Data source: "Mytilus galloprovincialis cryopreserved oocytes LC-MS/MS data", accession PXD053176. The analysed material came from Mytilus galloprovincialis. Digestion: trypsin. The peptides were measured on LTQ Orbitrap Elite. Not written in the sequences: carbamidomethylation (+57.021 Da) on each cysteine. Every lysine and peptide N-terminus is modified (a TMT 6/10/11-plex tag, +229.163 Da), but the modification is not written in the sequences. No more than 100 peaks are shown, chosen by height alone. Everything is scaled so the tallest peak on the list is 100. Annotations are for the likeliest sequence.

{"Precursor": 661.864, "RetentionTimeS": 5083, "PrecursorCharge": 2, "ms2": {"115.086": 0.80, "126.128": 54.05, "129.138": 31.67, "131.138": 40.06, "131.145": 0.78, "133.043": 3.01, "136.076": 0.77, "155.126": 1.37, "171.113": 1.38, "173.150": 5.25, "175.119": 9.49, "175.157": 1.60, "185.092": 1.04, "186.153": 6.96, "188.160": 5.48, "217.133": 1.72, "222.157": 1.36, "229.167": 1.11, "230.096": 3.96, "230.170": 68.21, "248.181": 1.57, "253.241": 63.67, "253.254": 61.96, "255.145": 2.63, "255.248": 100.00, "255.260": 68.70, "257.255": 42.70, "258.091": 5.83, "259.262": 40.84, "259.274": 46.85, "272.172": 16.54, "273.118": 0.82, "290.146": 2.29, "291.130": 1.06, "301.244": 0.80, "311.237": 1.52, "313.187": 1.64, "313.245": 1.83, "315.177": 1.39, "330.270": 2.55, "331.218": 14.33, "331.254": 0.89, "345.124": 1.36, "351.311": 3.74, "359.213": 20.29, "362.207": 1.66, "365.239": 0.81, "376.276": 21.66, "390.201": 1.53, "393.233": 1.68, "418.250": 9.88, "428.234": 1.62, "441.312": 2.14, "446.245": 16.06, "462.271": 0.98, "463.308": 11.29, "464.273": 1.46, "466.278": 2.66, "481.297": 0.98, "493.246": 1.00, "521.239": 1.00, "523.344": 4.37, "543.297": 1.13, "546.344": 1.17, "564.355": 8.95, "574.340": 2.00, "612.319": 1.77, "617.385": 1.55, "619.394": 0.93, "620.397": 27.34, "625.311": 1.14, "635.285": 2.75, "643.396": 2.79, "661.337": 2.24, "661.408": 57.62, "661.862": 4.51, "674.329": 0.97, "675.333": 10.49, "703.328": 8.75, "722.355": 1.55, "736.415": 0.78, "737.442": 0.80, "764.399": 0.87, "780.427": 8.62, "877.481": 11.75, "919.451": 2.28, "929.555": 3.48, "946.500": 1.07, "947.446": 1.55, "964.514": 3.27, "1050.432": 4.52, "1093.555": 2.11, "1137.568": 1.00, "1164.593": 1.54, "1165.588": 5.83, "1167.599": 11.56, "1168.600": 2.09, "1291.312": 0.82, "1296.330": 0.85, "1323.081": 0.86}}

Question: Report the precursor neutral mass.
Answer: Multiplying (m/z − 1.00728) by 2 gives a neutral mass of 1321.713 Da.

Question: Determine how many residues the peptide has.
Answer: Length: 7 residues.

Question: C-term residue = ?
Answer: Lysine [K].

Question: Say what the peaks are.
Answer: 376.276 y1; 523.344 y2; 620.397 y3; 780.427 y4; 877.481 y5; 964.514 y6; 359.213 b1; 446.245 b2; 543.297 b3; 703.328 b4; 947.446 b6; 946.500 y6-H2O; 428.234 b2-H2O; 331.218 a1; 418.250 a2; 675.333 a4; 919.451 a6; 661.862 prec++; 133.043 immonium C(cam); 230.170 cleaved tag; 126.128 reporter ion; 129.138 reporter ion; 131.138 reporter ion; 131.145 reporter ion

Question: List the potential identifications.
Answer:
#1 ESPCPFK | 0.99

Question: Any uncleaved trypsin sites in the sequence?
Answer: Missed sites: 0.

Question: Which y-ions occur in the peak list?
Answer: y1, y2, y3, y4, y5 and y6.

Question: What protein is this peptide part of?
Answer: Sialate O-acetylesterase (MGAL_10B088044, A0A8B6FQ59), residues 498 to 504.